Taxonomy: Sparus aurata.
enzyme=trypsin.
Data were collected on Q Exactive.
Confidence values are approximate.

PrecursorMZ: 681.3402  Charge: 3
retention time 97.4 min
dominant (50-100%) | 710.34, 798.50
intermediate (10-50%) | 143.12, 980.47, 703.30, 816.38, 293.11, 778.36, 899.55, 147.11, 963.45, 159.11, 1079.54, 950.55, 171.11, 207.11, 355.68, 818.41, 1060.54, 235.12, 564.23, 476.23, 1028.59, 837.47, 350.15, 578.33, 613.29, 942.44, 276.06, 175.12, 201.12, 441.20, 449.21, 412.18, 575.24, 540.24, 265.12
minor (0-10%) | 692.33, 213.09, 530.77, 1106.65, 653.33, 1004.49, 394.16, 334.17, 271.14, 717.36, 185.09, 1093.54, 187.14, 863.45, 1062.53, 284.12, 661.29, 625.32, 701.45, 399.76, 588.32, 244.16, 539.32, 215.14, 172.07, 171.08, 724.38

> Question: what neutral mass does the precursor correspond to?
It is 2040.999 Da, since (m/z − 1.00728) × 3 gives that value.

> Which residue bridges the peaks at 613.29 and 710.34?
Observed 97.05, residue mass 97.05, matched to proline (P).

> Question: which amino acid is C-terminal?
K, that is, lysine.

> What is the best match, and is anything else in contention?
  YPDAQQLFVGNVPHDVDK	confident

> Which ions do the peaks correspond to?
147.11: y_1; 271.14: VGN internal; 284.12: PDA internal; 350.15: PHD internal; 355.68: y_6^2+; 412.18: PDAQ internal; 449.21: VPHD internal; 476.23: y_4; 540.24: PDAQQ internal; 564.23: PHDVD internal; 575.24: b_5; 613.29: y_5; 692.33: y_6-H2O; 703.30: b_6; 710.34: y_6; 816.38: b_7; 963.45: b_8; 980.47: y_9; 1062.53: b_9; 1079.54: y_10

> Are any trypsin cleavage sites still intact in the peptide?
The peptide contains none.

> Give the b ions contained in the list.
b5, b6, b7, b8 and b9.